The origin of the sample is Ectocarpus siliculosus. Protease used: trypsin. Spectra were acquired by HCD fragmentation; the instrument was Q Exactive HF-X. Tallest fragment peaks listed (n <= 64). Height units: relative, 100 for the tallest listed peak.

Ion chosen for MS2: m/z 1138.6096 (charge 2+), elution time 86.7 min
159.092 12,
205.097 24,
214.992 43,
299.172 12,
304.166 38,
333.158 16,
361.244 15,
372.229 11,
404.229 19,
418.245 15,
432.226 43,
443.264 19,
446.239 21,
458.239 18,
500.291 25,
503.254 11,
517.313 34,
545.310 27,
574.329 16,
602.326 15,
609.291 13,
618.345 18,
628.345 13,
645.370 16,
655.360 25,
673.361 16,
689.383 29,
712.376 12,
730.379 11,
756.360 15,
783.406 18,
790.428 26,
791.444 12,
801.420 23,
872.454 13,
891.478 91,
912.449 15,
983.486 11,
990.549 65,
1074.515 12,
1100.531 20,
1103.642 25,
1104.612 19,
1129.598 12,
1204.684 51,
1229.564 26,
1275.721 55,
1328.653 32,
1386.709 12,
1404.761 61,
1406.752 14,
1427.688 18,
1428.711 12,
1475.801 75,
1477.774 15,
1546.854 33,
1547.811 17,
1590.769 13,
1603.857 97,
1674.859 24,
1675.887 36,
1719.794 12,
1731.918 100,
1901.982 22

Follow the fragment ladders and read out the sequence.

The uncharged mass of the precursor at m/z 1138.6096 (2+) is 2275.205 Da.

From the C-terminus, the y series, with water plus one proton (19.018) as its origin:
y? 361.244: +342.226 = an open gap
y? 618.345: +257.101 = maybe A + W, or C(+57.02) + P, or E + Q; order not shown
y? 689.383: +71.038 = A
y? 790.428: +101.045 = T
y? 891.478: +101.050 = T
y? 990.549: +99.071 = V
y? 1103.642: +113.093 = L/I
y? 1204.684: +101.042 = T
y? 1275.721: +71.037 = A
y? 1404.761: +129.040 = E
y? 1475.801: +71.040 = A
y? 1546.854: +71.053 = A
y? 1603.857: +57.003 = G
y? 1731.918: +128.061 = maybe Q, or A + G; order not shown
Last y -> MH+ (whole peptide): 544.29 = an open gap

For the b series, read from the N-terminus and start from a proton (1.007):
b2 205.097: +204.090 = maybe F + G; order not shown
b3 304.166: +99.069 = V
b? 432.226: +128.060 = maybe Q, or A + G; order not shown
b? 545.310: +113.084 = L/I
b? 602.326: +57.016 = G
b? 673.361: +71.035 = A
b? 730.379: +57.018 = G
b? 801.420: +71.041 = A
b? 872.454: +71.034 = A

These steps get as far as [gap 204.090]V[gap 128.060]LGAGAAEATLVTTA[gap 257.101][gap 342.226], leaving the gaps open. L stands for leucine or isoleucine, which have the same mass.

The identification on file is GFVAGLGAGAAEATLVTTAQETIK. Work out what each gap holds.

GF weighs 204.090, for the gap of 204.090.
AG weighs 128.059, for the gap of 128.060.
QE weighs 257.101, for the gap of 257.101.
TIK weighs 342.227, for the gap of 342.226.
Calculated mass 2275.206 Da; observed 2275.205 Da.

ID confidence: 0.99
Assigned peaks: 205.097 = b2; 299.172 = int. AGLG; 304.166 = b3; 361.244 = y3; 404.229 = a5; 432.226 = b5; 517.313 = a6; 545.310 = b6; 602.326 = b7; 618.345 = y5; 645.370 = a8; 655.360 = b8-H2O; 673.361 = b8; 689.383 = y6; 712.376 = b9-H2O; 730.379 = b9; 783.406 = b10-H2O; 790.428 = y7; 801.420 = b10; 872.454 = b11; 891.478 = y8; 983.486 = b12-H2O; 990.549 = y9; 1103.642 = y10; 1129.598 = prec-H2O^2; 1204.684 = y11; 1275.721 = y12; 1404.761 = y13; 1475.801 = y14; 1546.854 = y15; 1603.857 = y16; 1674.859 = y17; 1731.918 = y18; 1901.982 = y20